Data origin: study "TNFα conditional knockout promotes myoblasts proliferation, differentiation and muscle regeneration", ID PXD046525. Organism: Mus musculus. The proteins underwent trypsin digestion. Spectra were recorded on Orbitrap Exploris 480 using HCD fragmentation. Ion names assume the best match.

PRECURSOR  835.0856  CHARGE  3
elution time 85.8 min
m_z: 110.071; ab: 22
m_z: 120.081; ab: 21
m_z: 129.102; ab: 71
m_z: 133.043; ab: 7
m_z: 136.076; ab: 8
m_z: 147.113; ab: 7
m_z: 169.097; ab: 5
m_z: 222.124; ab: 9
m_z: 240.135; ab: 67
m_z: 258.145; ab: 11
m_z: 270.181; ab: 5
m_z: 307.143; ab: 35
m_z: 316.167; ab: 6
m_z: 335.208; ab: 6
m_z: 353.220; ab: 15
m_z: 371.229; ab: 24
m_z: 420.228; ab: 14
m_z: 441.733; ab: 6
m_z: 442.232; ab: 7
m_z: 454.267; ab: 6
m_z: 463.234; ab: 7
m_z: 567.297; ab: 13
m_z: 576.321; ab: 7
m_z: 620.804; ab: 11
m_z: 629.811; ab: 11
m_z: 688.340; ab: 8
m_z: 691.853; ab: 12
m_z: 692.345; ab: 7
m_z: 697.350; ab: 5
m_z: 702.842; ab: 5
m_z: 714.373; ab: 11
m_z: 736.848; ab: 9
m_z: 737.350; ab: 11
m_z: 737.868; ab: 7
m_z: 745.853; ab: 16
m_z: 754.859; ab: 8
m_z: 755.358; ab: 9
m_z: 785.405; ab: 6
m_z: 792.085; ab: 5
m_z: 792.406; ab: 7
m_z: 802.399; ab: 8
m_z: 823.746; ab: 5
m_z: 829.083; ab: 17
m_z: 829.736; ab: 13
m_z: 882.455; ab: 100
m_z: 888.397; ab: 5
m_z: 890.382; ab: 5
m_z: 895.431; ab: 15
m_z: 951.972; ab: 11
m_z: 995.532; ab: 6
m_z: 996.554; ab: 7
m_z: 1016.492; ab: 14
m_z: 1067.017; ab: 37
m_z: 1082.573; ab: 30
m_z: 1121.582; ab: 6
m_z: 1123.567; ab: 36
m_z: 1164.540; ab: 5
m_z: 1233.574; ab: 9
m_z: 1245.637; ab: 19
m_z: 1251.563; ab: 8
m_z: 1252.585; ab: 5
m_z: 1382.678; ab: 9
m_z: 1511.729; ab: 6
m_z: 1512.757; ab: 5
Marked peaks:
- 110.071: imm(H)
- 120.081: imm(F)
- 129.102: y1-H2O
- 133.043: imm(C(cam))
- 136.076: imm(Y)
- 147.113: y1
- 169.097: internal-PA
- 240.135: b2-H2O
- 258.145: b2
- 307.143: y2
- 316.167: internal-PAF
- 353.220: b3-H2O
- 371.229: b3
- 420.228: y3
- 441.733: y7²⁺
- 454.267: b4-H2O
- 463.234: internal-PAFF
- 567.297: y4
- 576.321: internal-PAFFL
- 620.804: b10-H2O²⁺
- 629.811: b10²⁺
- 691.853: y11²⁺
- 714.373: y5
- 745.853: b12-H2O²⁺
- 754.859: b12²⁺
- 755.358: b12²⁺ 13C
- 785.405: y6
- 802.399: b13-H2O²⁺
- 829.083: precursor-H2O³⁺
- 882.455: y7
- 951.972: y15²⁺
- 995.532: y8
- 1016.492: y16²⁺
- 1067.017: y17²⁺
- 1082.573: y9
- 1123.567: y18²⁺
- 1245.637: y10
- 1511.729: y12
Best match: EKLTELMFEHYSIPAFFLC[+57.0215]K - 0.99
Modified residues: carbamidomethylation on C19
Molecular formula: C118H175N25O31S2
Precursor error: +0.9 ppm
Explained intensity: 79%
Bond coverage: 16 of 19
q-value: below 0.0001
Source protein: Actin-like protein 6A (Actl6a, Q9Z2N8)
Protein positions: 134-153
Organism: Mus musculus
Observed mass: 2502.235 Da
Residues the ladder does not order: E1-K2, L6-F8